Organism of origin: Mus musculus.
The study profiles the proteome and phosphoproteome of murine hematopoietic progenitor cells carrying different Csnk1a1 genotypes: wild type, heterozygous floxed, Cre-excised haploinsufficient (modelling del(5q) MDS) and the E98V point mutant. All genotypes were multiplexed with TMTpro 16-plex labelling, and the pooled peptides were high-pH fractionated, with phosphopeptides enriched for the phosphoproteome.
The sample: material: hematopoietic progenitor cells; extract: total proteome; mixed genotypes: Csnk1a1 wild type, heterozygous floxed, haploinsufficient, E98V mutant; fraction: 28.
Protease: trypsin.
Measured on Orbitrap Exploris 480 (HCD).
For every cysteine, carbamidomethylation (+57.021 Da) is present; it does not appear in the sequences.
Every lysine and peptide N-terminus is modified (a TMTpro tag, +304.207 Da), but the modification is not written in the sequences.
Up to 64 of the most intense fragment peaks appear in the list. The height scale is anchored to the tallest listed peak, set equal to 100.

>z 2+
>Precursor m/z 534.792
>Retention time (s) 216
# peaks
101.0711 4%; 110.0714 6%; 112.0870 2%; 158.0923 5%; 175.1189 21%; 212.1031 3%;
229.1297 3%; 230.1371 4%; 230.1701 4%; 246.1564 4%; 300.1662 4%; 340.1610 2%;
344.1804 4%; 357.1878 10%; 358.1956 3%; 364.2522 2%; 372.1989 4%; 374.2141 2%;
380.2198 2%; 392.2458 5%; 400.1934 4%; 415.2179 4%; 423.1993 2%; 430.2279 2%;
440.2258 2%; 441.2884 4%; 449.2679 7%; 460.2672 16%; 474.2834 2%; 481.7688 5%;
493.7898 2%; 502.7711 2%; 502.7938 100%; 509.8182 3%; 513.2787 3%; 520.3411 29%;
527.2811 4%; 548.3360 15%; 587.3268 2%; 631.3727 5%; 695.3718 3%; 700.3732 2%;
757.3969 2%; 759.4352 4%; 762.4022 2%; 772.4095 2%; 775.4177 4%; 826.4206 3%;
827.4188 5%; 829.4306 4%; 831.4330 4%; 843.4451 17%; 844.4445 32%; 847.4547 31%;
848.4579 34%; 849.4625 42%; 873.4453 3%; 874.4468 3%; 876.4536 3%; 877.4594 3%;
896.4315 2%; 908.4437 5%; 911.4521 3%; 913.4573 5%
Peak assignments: 175.1189 -> y1; 246.1564 -> y2; 374.2141 -> y3; 392.2458 -> b1; 449.2679 -> b2; 548.3360 -> b3; 695.3718 -> b4; 158.0923 -> y1-NH3; 229.1297 -> y2-NH3; 357.1878 -> y3-NH3; 631.3727 -> b4-CH4SO; 759.4352 -> b5-CH4SO; 876.4536 -> b6-H2O; 364.2522 -> a1; 520.3411 -> a3; 502.7938 -> precursor-CH4SO^2+; 101.0711 -> imm(Q); 112.0870 -> imm(R-NH3); 877.4594 -> b6-H2O isotope
Peptide: SGVM[Oxidation]QAR
Reliability: 99%
Chemical formula: C37[13C]7H78N12[15N]2O14S; Monoisotopic mass: 1067.5718 Da; Bond coverage: 6 of 6; Protein: Dedicator of cytokinesis protein 11 (Dock11, A2AF47); Residues: 1360-1366; Protein's organism: Mus musculus; Measured neutral mass: 1067.569 Da